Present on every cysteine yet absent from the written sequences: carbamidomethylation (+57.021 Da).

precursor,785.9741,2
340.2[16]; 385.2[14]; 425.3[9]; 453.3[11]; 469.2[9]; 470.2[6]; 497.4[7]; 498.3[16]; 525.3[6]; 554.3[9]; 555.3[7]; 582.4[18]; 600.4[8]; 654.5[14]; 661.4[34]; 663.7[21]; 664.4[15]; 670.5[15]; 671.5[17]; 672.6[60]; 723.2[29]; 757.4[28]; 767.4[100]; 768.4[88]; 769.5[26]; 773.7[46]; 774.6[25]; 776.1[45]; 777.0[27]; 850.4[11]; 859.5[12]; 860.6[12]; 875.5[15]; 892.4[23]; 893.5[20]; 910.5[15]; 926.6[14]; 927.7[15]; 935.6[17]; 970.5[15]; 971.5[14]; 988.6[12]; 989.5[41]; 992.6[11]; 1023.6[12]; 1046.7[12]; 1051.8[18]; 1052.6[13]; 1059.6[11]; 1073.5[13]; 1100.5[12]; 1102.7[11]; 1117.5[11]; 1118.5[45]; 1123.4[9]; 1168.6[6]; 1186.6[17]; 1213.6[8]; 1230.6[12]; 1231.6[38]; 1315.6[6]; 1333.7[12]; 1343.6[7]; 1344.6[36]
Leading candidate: LIILENTIYLFSK(+4.03) (99%)
PTMs: a SILAC label on K13; Theoretical neutral mass: 1569.9320 Da; Mass error: +1.1 ppm; Cleavages seen: 9 of 12; Protein's organism: Homo sapiens; Measured neutral mass: 1569.934 Da
Fragment assignments: 672.6 is y11^2; 1118.5 is y9; 989.5 is y8; 1231.6 is y10; 1344.6 is y11; 661.4 is y5; 757.4 is y6-17; 892.4 is b8-18; 582.4 is b5; 1186.6 is b10; 498.3 is y4; 340.2 is b3; 910.5 is b8; 875.5 is y7; 385.2 is y3; 1073.5 is b9; 1333.7 is b11; 1100.5 is y9-18; 453.3 is b4; 554.3 is a5; 425.3 is a4; 1213.6 is y10-18; 1168.6 is b10-18; 1315.6 is b11-18

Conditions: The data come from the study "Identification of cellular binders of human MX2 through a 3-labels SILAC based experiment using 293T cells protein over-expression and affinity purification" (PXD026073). Species of origin: Homo sapiens. The study searches for cellular proteins that bind the interferon-induced antiviral protein MX2 in human 293T cells. Tagged MX2, MX1, the MX2 R11-13A mutant, GFP or GFP fused to the MX2 amino-terminal domain, or empty vector were over-expressed in cells labelled by 3-plex SILAC, affinity purified, pooled and compared by binding protein ratios. SILAC-labelled 293T cells transfected with tagged constructs; streptavidin affinity purification; pooled samples on SDS-PAGE, in-gel trypsin digestion; nanoLC C18 reversed phase, Orbitrap Velos Pro, data-dependent Top20 CID. Conditions of this sample: strain: 293T; material: cell lysate; extract: streptavidin affinity purification. The sample was digested using trypsin. The spectra were recorded on LTQ Orbitrap Velos. Fragments were measured at unit resolution, so match them within 0.5 m/z.